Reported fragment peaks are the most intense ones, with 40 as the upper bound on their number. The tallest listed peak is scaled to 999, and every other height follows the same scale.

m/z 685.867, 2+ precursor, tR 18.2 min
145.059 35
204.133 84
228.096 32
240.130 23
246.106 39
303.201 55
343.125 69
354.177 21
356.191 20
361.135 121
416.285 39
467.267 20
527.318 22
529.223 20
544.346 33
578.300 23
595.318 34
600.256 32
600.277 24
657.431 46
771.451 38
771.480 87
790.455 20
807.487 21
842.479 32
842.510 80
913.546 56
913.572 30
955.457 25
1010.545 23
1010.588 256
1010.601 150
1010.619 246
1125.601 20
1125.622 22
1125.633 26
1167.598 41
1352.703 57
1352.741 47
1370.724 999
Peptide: SGTDPAANLQLVGK (near certain, 99%)
Explained intensity: 70%
Peak labels: 1370.724 -> p, 1010.601 -> y10, 361.135 -> b4, 771.480 -> y7, 204.133 -> y2, 842.510 -> y8, 343.125 -> b4-H2O, 913.546 -> y9, 303.201 -> y3, 657.431 -> y6, 1167.598 -> b12, 246.106 -> b3, 416.285 -> y4, 145.059 -> b2, 595.318 -> internal PAANLQ, 544.346 -> y5, 600.256 -> b7, 228.096 -> b3-H2O, 955.457 -> b10, 527.318 -> y5-NH3, 1125.622 -> y11, 354.177 -> internal PAAN, 356.191 -> internal NLQ, 529.223 -> b6

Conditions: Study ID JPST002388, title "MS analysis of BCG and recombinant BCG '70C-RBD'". The sample: organism: Mycobacterium bovis BCG; medium: Sauton medium; extract: SDS-PAGE gel band, in-gel trypsin digest. Proteolysis: trypsin. MS/MS acquired on TripleTOF 5600.